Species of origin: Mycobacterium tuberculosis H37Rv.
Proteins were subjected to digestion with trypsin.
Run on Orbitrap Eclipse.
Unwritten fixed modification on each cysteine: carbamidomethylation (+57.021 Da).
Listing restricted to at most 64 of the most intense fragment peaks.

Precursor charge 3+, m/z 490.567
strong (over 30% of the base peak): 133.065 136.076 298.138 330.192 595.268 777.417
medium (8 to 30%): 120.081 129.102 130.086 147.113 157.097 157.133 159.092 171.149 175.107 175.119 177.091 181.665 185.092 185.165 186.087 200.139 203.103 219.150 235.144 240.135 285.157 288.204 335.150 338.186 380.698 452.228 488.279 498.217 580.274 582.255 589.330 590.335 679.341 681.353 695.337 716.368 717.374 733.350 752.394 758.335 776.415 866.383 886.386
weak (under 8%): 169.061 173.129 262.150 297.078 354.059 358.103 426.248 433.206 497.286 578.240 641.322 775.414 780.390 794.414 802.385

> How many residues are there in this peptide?
Its length is 13 residues.

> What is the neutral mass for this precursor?
1468.679 Da, where the mass equals 3 times (m/z − 1.00728).

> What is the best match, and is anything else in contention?
ANVVAEGAYPYCR [near certain, 99%]

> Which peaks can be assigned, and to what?
595.268: y(4), 136.076: immonium Y, 298.138: y(4)^2, 175.119: y(1), 695.337: b(8)-NH3, 498.217: y(3), 186.087: b(2), 758.335: y(5), 285.157: b(3), 335.150: y(2), 886.386: y(7), 578.240: y(4)-NH3, 169.061: b(2)-NH3, 641.322: b(7)

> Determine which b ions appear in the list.
b2, b3 and b7.

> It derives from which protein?
Molybdopterin synthase catalytic subunit 1 (moaE1, P9WJR3), residues 2 to 14.